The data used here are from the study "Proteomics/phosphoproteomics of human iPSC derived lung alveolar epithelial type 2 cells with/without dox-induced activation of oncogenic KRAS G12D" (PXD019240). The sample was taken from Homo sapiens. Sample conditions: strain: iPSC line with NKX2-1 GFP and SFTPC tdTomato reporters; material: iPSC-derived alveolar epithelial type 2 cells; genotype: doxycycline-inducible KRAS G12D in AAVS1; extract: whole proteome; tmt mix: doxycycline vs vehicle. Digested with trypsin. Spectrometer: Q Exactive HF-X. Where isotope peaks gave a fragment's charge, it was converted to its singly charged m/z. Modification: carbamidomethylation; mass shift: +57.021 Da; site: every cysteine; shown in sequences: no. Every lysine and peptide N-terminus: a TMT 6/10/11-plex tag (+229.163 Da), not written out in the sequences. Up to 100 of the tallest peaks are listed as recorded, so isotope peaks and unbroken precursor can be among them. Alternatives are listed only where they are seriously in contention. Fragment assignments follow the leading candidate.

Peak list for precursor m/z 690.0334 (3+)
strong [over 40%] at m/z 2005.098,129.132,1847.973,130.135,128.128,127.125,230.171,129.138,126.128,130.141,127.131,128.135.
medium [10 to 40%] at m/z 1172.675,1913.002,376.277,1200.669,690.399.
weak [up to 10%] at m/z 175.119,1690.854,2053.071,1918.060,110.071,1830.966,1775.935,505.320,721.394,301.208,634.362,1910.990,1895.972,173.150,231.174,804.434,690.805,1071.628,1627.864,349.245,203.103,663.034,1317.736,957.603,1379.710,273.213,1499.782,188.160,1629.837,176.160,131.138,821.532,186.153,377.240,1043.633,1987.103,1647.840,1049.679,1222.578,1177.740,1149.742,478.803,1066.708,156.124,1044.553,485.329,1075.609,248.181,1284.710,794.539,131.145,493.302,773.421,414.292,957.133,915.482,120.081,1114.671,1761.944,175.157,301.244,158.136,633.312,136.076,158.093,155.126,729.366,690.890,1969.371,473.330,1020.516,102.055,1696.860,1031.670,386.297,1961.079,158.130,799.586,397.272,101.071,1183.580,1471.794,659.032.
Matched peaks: [(102.055, "imm. E"), (120.081, "imm. F"), (126.128, "tag reporter"), (127.125, "tag reporter"), (127.131, "tag reporter"), (128.128, "tag reporter"), (128.135, "tag reporter"), (129.132, "tag reporter"), (129.138, "tag reporter"), (130.135, "tag reporter"), (130.141, "tag reporter"), (131.138, "tag reporter"), (131.145, "tag reporter"), (136.076, "imm. Y"), (230.171, "cleaved tag"), (231.174, "cleaved tag 13C"), (349.245, "a1"), (376.277, "y1"), (377.240, "b1"), (505.320, "y2"), (634.362, "y3"), (721.394, "y4"), (804.434, "y5-CH4SO"), (821.532, "b3"), (1043.633, "a5"), (1071.628, "b5"), (1172.675, "a6"), (1200.669, "b6"), (1499.782, "b9-CH4SO"), (1627.864, "y10-CH4SO")]
Plausible peptides:
- FSKYSEM[Oxidation]SEEK (0.90)
Modifications: oxidation on M7
Calculated mass: 2067.0803 Da
Error: -0.9 ppm
Intensity explained: 62%
Bonds covered: 8 of 10
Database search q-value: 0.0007
Protein: U2 snRNP-associated SURP motif-containing protein (U2SURP, O15042)
Position in protein: 830-840
Species: Homo sapiens
Observed mass: 2067.078 Da
Order not shown by the fragments: S2-K3, Y4-S5